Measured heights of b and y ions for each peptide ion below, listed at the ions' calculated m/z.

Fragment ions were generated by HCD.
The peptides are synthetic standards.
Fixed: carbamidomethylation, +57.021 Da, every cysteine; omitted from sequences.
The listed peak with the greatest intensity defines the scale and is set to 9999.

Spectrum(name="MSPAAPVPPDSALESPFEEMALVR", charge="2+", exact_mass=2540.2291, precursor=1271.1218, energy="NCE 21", productMz=np.array([175.119, 274.187, 387.170, 387.271, 458.207, 458.309, 555.260, 589.349, 654.328, 718.392, 751.381, 847.409, 847.434, 848.433, 944.461, 963.460, 1042.522, 1050.492, 1078.041, 1091.555, 1121.530, 1162.086, 1178.587, 1205.602, 1234.614, 1307.630, 1363.656, 1420.714, 1450.688, 1491.751, 1578.783, 1790.863, 1823.852, 1887.916]), i=np.array([1372, 525, 709, 320, 5668, 276, 405, 220, 9999, 228, 417, 115, 115, 119, 9828, 472, 7299, 143, 2512, 1116, 305, 8671, 1523, 283, 411, 514, 767, 421, 538, 330, 416, 332, 135, 5932]), annotation=["y1", "y2", "b4", "y3", "b5", "y4", "b6", "y5", "b7", "y6", "b8", "y15++", "y7", "b9", "y17++", "b10", "y19++", "b11", "y20++", "y9", "b12", "y22++", "y10", "y23++", "b13", "y11", "b14", "y12", "b15", "y13", "y14", "y16", "b18", "y17"])

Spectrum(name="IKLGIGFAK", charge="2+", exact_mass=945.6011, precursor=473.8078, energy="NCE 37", productMz=np.array([147.113, 218.150, 242.186, 355.270, 365.218, 412.292, 417.266, 422.240, 535.324, 592.345, 705.429, 833.524]), i=np.array([2722, 4016, 2040, 946, 1805, 235, 1800, 4431, 1360, 6435, 9999, 1626]), annotation=["y1", "y2", "b2", "b3", "y3", "b4", "y8++", "y4", "y5", "y6", "y7", "y8"])

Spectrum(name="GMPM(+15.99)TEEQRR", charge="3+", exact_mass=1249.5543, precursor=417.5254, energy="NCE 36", productMz=np.array([175.119, 189.069, 230.143, 294.664, 359.186, 409.709, 459.279, 483.227, 531.753, 818.411]), i=np.array([8378, 1503, 2915, 1584, 3056, 9999, 1849, 3896, 3213, 669]), annotation=["y1", "b2", "y3++", "y4++", "y5++", "y6++", "y3", "y7++", "y8++", "y6"])

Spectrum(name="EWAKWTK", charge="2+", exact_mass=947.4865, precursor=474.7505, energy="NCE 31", productMz=np.array([147.113, 248.160, 281.671, 316.129, 317.190, 387.166, 410.229, 434.240, 515.261, 562.335, 633.372, 701.341, 802.388, 819.451]), i=np.array([6523, 4204, 216, 972, 1738, 335, 2912, 7880, 170, 3767, 9999, 364, 821, 808]), annotation=["y1", "y2", "y4++", "b2", "y5++", "b3", "y6++", "y3", "b4", "y4", "y5", "b5", "b6", "y6"])

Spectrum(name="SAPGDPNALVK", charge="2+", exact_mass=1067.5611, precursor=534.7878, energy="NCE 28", productMz=np.array([147.113, 159.076, 246.181, 256.129, 359.265, 430.302, 455.753, 491.272, 544.345, 641.398, 756.425, 813.446, 823.394, 910.499]), i=np.array([193, 268, 110, 24, 33, 20, 9999, 102, 26, 904, 252, 678, 14, 754]), annotation=["y1", "b2", "y2", "b3", "y3", "y4", "y9++", "y10++", "y5", "y6", "y7", "y8", "b9", "y9"])